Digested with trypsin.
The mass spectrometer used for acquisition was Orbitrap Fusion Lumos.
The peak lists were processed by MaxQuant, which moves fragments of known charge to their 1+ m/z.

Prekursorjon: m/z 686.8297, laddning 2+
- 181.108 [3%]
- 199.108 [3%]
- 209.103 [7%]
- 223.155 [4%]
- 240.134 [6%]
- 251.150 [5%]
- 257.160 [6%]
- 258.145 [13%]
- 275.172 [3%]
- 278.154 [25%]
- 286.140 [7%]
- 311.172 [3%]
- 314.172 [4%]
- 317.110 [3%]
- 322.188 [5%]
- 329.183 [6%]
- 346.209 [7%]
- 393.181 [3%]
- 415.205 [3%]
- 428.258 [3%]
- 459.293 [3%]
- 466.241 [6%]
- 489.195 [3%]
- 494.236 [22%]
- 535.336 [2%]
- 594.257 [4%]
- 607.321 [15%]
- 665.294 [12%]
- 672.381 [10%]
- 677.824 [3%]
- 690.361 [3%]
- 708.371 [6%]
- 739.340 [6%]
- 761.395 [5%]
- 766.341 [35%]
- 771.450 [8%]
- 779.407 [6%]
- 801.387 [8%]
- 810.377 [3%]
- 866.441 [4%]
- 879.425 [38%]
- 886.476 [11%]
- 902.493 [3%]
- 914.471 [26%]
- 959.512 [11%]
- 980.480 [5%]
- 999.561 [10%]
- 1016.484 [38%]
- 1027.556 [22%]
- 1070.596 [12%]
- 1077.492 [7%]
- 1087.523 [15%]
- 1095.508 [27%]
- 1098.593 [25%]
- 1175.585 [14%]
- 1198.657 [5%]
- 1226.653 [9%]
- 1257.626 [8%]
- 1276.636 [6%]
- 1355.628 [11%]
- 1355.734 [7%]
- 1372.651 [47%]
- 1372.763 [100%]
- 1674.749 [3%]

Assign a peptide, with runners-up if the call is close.
#1 N[Deamidated]GIAHLTASNDMK | 0.99

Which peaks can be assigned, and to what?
[(278.15, "y2"), (393.18, "y3"), (594.26, "y5"), (665.29, "y6"), (766.34, "y7"), (879.43, "y8"), (1016.48, "y9"), (1087.52, "y10"), (1257.63, "y12"), (286.14, "b3"), (494.24, "b5"), (607.32, "b6"), (708.37, "b7"), (779.41, "b8"), (866.44, "b9"), (980.48, "b10"), (1095.51, "b11"), (690.36, "b7-H2O"), (761.40, "b8-H2O"), (1077.49, "b11-H2O"), (258.15, "a3"), (466.24, "a5"), (677.82, "precursor-H2O^2+"), (1372.65, "precursor"), (181.11, "int AH-CO"), (209.10, "int AH"), (223.16, "int HL-CO"), (251.15, "int HL"), (317.11, "int SND"), (322.19, "int IAH")]

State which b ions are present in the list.
b3, b5, b6, b7, b8, b9, b10 and b11.

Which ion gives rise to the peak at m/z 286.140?
m/z 286.140, ion b3, the first 3 residues (NGI), charge 1+.

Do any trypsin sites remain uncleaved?
No.

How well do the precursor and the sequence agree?
Computed m/z 686.8299, giving -0.3 ppm error.